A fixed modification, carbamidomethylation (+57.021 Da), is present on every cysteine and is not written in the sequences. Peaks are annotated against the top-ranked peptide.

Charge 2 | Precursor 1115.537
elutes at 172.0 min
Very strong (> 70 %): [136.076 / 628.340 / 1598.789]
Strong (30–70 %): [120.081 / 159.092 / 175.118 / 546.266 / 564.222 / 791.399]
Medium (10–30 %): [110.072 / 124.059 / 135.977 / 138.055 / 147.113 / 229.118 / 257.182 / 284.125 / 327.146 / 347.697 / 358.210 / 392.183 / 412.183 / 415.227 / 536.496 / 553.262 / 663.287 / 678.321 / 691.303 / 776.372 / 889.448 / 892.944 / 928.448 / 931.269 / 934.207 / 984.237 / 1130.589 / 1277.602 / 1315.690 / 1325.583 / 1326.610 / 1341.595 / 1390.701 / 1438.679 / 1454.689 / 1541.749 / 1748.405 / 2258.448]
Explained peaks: 175.118 is y1 +R, 564.222 is y4 +NCD, 663.287 is y5 +V, 776.372 is y6 +L, 889.448 is y7 +L, 1130.589 is y10 +GAI, 1315.690 is y12 +GQ, 1541.749 is y14 +PE, 1598.789 is y15 +G, 892.944 is y16 2+ +W, 1454.689 is b14, 791.399 is y15-NH3 2+, 327.146 is b3-H2O, 284.125 is int. GPE, 412.183 is int. PEGQ, 159.092 is immonium W
Call: ASWTWGPEGQGAILLVNCDR (almost certain)
Modifications: only the fixed ones
Elemental formula: C98H148N28O30S
Monoisotopic mass: 2229.0637 Da
Share of listed intensity explained: 42%
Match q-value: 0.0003
Source protein: Protein-arginine deiminase type-2 (PADI2, Q9Y2J8)
Order not shown by the fragments: A1-T4, P7-E8, G9-Q10, G11-I13, N17-D19

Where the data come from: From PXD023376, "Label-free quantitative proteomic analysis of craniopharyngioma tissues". Species of origin: Homo sapiens. Sample details: material: tumor tissue; clinical group: adamantinomatous craniopharyngioma. The protein sample was treated with trypsin for digestion. How were the spectra acquired? On Q Exactive Plus, using HCD.